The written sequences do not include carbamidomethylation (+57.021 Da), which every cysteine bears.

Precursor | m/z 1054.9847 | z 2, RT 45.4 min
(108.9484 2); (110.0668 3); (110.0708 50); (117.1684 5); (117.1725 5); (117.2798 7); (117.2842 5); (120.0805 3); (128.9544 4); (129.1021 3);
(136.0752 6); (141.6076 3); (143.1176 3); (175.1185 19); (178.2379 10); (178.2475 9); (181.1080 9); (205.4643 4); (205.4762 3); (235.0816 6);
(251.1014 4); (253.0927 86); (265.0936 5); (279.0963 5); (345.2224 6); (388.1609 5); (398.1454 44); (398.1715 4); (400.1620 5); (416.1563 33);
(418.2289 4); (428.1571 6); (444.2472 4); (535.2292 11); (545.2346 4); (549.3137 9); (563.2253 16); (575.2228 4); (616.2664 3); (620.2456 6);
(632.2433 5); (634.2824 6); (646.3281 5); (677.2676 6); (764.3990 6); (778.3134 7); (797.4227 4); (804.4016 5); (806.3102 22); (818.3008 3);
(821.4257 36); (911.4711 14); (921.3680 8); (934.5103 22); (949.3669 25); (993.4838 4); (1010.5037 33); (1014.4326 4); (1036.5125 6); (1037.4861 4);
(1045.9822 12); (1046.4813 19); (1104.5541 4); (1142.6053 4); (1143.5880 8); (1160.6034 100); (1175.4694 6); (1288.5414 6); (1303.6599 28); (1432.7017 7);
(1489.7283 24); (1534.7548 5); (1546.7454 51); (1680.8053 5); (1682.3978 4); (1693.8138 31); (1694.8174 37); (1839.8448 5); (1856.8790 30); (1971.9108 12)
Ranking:
1. HDYFGGEE[Methyl]PEIGTNGFGLR 0.90
Modifications: methylation on E8; Calculated mass: 2107.9599 Da; Precursor mass error: -2.4 ppm; Cleavages seen: 14 of 18; Precursor neutral mass: 2107.955 Da; Residues whose order the peaks leave open: P9-E10, T13-N14, G15-F16, G17-L18
Peak annotations: y(1)+ = 175.1185, y(3)+ = 345.2224, y(5)+ = 549.3137, y(7)+ = 764.3990, y(8)+ = 821.4257, y(9)+ = 934.5103, y(11)+ = 1160.6034, y(12)+ = 1303.6599, y(13)+ = 1432.7017, y(14)+ = 1489.7283, y(15)+ = 1546.7454, y(16)+ = 1693.8138, y(17)+ = 1856.8790, y(18)+ = 1971.9108, b(2)+ = 253.0927, b(3)+ = 416.1563, b(4)+ = 563.2253, b(5)+ = 620.2456, b(6)+ = 677.2676, b(7)+ = 806.3102, b(8)+ = 949.3669, b(10)+ = 1175.4694, b(11)+ = 1288.5414, y(6)-NH3+ = 646.3281, y(8)-NH3+ = 804.4016, y(11)-NH3+ = 1143.5880, y(17)-NH3+ = 1839.8448, b(2)-H2O+ = 235.0816, b(3)-H2O+ = 398.1454, a(3)+ = 388.1609, a(4)+ = 535.2292, a(7)+ = 778.3134, a(8)+ = 921.3680, p-H2O++ = 1045.9822, p-NH3++ = 1046.4813, int(DY-CO) = 251.1014, int(DY) = 279.0963, imm. H = 110.0708, imm. F = 120.0805, imm. Y = 136.0752, y(16)+ isotope = 1694.8174

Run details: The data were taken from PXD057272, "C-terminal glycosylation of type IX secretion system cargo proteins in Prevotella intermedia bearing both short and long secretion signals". The sample was sourced from Prevotella intermedia ATCC 25611 = DSM 20706. The digesting enzyme was trypsin. Instrument: Orbitrap Fusion Lumos (fragmentation by HCD).